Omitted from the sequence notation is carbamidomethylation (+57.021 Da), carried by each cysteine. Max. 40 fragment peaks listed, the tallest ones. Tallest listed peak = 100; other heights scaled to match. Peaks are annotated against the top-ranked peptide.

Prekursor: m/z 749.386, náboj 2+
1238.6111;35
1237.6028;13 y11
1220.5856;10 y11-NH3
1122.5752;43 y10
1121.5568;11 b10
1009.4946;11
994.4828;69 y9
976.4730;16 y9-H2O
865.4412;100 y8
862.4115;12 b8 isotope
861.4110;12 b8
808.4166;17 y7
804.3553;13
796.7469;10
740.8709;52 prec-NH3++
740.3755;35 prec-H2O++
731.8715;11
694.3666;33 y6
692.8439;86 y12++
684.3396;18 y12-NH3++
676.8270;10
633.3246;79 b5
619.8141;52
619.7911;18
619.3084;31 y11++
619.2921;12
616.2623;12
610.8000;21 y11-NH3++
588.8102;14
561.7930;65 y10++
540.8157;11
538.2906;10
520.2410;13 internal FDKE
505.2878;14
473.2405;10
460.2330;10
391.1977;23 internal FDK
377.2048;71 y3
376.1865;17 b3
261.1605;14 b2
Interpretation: IFDKEGNGFITEK 0.99
Modified residues: none; Matched intensity: 77%; Bonds covered: 9 of 12; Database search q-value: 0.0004; Observed mass: 1496.757 Da

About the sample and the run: Sample organism: Adineta vaga. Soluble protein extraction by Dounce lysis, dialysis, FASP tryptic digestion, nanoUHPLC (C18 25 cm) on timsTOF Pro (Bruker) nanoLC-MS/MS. Conditions of this sample: material: whole animal soluble protein extract. Cleavage enzyme: trypsin. The data come from timsTOF Pro.